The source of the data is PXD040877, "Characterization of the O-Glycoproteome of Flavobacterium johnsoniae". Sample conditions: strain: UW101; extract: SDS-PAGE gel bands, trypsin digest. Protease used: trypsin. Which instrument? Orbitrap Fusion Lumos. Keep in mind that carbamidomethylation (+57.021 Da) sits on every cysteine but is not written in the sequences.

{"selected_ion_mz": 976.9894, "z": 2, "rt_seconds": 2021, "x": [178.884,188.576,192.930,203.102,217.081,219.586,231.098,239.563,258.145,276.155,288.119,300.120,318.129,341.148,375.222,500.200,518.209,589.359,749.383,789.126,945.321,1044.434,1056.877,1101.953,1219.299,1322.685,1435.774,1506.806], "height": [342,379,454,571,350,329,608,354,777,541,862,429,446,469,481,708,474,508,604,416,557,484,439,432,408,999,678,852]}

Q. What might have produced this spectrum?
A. TESEAIEDKDFVLTVEK
Certainty: secure
Other possibilities: n/a

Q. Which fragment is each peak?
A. 276.155 [y2+], 375.222 [y3+], 589.359 [y5+], 1322.685 [y11+], 1435.774 [y12+], 1506.806 [y13+], 231.098 [b2+], 318.129 [b3+], 518.209 [b5+], 258.145 [y2-H2O+], 300.120 [b3-H2O+], 500.200 [b5-H2O+], 203.102 [a2+], 217.081 [ES internal], 288.119 [SEA internal]

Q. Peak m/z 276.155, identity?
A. It is y2+ at m/z 276.155: the last 2 residues (EK), charge 1+.

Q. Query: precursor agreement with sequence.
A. Theoretical m/z 976.9886; mass error +0.8 ppm.

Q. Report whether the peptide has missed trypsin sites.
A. 1 missed, following K9.